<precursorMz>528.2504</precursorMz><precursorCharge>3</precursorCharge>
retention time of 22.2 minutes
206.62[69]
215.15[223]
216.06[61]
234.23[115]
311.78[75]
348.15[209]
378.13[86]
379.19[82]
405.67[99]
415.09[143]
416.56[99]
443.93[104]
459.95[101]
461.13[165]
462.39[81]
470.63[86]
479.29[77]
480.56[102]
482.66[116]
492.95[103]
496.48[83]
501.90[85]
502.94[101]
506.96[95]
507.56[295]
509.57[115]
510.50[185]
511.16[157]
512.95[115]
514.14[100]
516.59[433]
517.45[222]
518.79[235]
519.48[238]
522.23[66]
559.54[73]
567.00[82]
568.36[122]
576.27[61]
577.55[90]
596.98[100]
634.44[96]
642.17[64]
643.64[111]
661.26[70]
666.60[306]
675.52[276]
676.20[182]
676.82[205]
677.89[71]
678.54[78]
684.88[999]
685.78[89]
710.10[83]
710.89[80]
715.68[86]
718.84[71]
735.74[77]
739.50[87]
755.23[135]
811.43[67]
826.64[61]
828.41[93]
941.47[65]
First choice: LTAEVENAKC[Trioxidation]QNSK (0.85)
Mods: trioxidation on C10
Calculated mass: 1581.7305 Da
Explained intensity: 30%
Bonds covered: 5 of 13
Interpreted peaks: y2 at 234.23; y3 at 348.15; y6 at 755.23; y12 2+ at 684.88; b2 at 215.15; b8 at 828.41; b12 2+ at 675.52; b13 2+ at 718.84; b8-NH3 at 811.43; b12-H2O 2+ at 666.60; b4 or b8 2+ at 415.09

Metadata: Digested with trypsin. These are CID spectra acquired on LTQ Orbitrap Elite. MS2 resolution: low (0.5 m/z tolerance).